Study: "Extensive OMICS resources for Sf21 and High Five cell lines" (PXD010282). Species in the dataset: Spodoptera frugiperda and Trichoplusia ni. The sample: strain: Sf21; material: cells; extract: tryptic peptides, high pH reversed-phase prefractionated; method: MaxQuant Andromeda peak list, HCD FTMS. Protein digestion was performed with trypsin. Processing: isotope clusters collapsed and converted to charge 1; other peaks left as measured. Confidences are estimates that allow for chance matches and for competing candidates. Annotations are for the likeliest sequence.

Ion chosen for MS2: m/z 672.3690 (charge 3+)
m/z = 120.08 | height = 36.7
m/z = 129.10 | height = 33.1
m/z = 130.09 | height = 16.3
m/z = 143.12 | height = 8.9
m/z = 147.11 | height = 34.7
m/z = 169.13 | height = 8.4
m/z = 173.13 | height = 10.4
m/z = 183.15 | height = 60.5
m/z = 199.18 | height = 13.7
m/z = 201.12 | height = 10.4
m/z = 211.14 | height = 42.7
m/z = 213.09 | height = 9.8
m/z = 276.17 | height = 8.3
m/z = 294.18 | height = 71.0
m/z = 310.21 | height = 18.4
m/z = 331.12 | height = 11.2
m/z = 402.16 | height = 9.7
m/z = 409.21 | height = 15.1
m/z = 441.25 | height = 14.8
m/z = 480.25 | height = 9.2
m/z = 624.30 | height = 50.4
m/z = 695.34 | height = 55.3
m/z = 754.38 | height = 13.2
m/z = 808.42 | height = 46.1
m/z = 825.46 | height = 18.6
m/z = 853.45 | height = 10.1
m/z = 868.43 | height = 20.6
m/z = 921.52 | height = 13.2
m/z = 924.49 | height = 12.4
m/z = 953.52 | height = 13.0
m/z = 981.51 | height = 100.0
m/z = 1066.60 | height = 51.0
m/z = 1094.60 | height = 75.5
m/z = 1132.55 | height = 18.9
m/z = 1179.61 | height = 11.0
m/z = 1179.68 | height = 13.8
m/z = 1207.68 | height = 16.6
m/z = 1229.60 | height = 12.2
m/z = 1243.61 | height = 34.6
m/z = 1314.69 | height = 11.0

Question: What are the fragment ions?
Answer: y1 +K 147.11, y2 +F 294.18, y3 +D 409.21, y4 +A 480.25, y6 +GS 624.30, y7 +A 695.34, y8 +L 808.42, b2 +IS 201.12, b7 754.38, b8 +V 853.45, b9 +A 924.49, b10 +G 981.51, b11 +L 1094.60, b12 +I 1207.68, y1-H2O 129.10, y1-NH3 130.09, y2-H2O 276.17, a2 173.13, a8 825.46, a10 953.52, a11 1066.60, a12 1179.68, internal GSAD 331.12, immonium F 120.08

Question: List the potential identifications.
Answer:
1. ISADRPNVAGLILAGSADFK (confidence 0.99)

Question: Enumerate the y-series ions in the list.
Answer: y1, y2, y3, y4, y6, y7 and y8.

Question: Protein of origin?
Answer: Eukaryotic peptide chain release factor subunit 1 (LOC118278506, A0A9R0DHJ0, Spodoptera frugiperda), residues 213 to 232 (shared; other genes: 2).